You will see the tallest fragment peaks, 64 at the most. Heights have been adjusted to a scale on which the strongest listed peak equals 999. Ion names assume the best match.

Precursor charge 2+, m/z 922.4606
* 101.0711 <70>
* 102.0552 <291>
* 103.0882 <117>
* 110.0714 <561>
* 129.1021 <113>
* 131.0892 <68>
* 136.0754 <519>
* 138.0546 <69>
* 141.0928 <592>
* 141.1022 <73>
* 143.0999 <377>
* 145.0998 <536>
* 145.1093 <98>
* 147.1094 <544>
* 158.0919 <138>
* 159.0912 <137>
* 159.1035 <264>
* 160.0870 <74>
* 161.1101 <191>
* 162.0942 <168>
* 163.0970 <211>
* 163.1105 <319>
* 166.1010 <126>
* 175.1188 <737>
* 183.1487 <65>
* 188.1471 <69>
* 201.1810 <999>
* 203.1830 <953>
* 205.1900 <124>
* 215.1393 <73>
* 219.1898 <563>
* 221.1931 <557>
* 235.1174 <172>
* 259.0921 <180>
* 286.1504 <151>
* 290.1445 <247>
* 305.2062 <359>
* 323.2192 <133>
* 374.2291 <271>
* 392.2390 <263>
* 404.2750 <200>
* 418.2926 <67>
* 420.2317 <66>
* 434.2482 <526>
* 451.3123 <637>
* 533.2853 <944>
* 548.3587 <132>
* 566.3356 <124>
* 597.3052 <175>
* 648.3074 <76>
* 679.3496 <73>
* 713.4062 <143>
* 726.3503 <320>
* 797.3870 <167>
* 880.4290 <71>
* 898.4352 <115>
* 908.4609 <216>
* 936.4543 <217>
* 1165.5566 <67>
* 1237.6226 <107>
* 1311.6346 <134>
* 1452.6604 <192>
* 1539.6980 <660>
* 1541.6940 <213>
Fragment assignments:
mz,ion
101.0711,Q immonium
102.0552,E immonium
158.0919,y1-NH3
175.1188,y1
286.1504,y2-NH3
392.2390,b1
533.2853,y4
648.3074,y5
679.3496,b4
908.4609,y7
936.4543,b6
1165.5566,y9
1311.6346,b9
1452.6604,y12
Proposed peptides:
1. [iTRAQ8plex]-SGTEQEFIDMVQR, confident
Mods: an iTRAQ 8-plex tag on the N-terminus
Chemical formula: C71[13C]7H126N21[15N]O27S
Calculated mass: 1842.9089 Da
Error: -1.2 ppm
Organism: Trichinella pseudospiralis

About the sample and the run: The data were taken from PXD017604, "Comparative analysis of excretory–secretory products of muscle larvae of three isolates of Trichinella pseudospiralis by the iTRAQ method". Sample source (organism): Trichinella pseudospiralis. Excretory-secretory products of muscle larvae from three geographic isolates of Trichinella pseudospiralis (Russia, USA, Australia) were compared by iTRAQ-based quantitative proteomics. Each isolate was labelled with two iTRAQ channels, and all six were pooled, so every run holds all isolates. Sample conditions: material: excretory-secretory products of muscle larvae; time: muscle larva stage; isolates mixed: USA, Australia, Russia (2 channels each). Protein digestion was performed with trypsin. These spectra were measured on Q Exactive.